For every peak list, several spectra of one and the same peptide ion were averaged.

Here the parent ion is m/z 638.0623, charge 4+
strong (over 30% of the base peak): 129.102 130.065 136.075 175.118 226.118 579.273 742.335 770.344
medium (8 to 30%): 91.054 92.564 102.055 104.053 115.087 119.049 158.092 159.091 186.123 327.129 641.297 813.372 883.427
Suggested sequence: KPDNWEIVGKPQSQEAYGCMLR
Certainty: fairly high
Modifications: none
Formula: C111H173N31O34S2
Explained intensity: 75%
Cleavages seen: 7 of 21
Protein: Glutamate/aspartate import solute-binding protein (gltI, P37902)
Explained peaks: 102.055 (immonium E), 104.053 (immonium M), 136.075 (immonium Y), 158.092 (y1-NH3), 159.091 (immonium W), 175.118 (y1), 186.123 (internal GK), 226.118 (internal PQ), 327.129 (internal PDN), 579.273 (y5), 641.297 (b5), 742.335 (y6), 770.344 (b6), 813.372 (y7), 883.427 (b7)

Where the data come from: The analysed material came from Escherichia coli. The method of fragmentation was HCD.